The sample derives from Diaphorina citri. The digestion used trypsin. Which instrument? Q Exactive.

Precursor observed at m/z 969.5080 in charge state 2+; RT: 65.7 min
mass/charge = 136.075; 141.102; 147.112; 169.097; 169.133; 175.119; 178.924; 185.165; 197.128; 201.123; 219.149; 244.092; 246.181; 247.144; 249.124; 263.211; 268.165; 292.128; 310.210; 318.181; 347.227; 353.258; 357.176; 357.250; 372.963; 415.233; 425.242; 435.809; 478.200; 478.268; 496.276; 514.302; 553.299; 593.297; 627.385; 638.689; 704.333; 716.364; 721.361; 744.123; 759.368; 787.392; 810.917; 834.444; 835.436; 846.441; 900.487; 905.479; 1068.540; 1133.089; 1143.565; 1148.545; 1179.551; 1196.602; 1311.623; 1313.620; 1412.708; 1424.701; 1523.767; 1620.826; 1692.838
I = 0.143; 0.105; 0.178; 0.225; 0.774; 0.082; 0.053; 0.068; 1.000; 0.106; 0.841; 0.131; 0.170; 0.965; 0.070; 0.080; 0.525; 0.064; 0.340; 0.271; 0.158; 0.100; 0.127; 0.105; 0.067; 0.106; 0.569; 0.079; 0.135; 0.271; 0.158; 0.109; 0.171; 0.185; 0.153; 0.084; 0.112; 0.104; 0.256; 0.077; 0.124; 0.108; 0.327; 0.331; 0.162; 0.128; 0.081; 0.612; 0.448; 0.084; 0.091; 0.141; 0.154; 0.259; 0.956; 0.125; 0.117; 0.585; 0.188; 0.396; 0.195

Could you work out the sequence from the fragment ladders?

A precursor at m/z 969.5080 with charge 2+ means a neutral mass of 1937.001 Da.

y ladder as read from the C-terminus, with water plus a proton (19.018) as the base:
y1 147.112: +128.094 = K
y2 246.181: +99.069 = V
y3 347.227: +101.046 = T
y4 478.268: +131.041 = M
y5 593.297: +115.029 = D
y6 721.361: +128.064 = Q
y7 834.444: +113.083 = L/I
y8 905.479: +71.035 = A
y9 1068.540: +163.061 = Y
y10 1196.602: +128.062 = Q
y11 1311.623: +115.021 = D
y12 1424.701: +113.078 = L/I
y13 1523.767: +99.066 = V
y14 1620.826: +97.059 = P
From the final y ion to the full peptide (MH+): 317.18 = an open gap

b series | from N-terminus | start H+ (1.007):
b2 247.144: +246.137 = a gap that fits F + V (order open)
b3 318.181: +71.037 = A
b4 415.233: +97.052 = P
b5 514.302: +99.069 = V
b6 627.385: +113.083 = L/I
b 1692.838: +1065.453 = an open gap
Step from the final b ion to the whole peptide (MH+ - H2O): 227.16 = a gap that fits K + V (order open)

Reading, N- to C-terminus: {246.137}APVLDQYALQDMTVK (unresolved stretches are given as masses). Leu and Ile weigh the same, so both are written L.

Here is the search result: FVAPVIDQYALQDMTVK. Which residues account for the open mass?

- FV: calculated 246.137, observed 246.137
The whole peptide comes to 1936.997 Da, against 1937.001 measured.

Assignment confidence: secure
Peak annotations: 147.112: y1, 246.181: y2, 347.227: y3, 478.268: y4, 593.297: y5, 721.361: y6, 834.444: y7, 905.479: y8, 1068.540: y9, 1196.602: y10, 1311.623: y11, 1424.701: y12, 1523.767: y13, 1620.826: y14, 810.917: y14^2, 846.441: y15^2, 247.144: b2, 318.181: b3, 415.233: b4, 514.302: b5, 627.385: b6, 1692.838: b15, 704.333: y6-NH3, 219.149: a2, 141.102: int. AP-CO, 169.097: int. AP, 169.133: int. PV-CO, 197.128: int. PV, 201.123: int. TV, 244.092: int. DQ, 268.165: int. VAP, 292.128: int. QY, 310.210: int. PVI, 357.176: int. IDQ, 425.242: int. PVID, 553.299: int. PVIDQ, 716.364: int. PVIDQY, 136.075: imm(Y)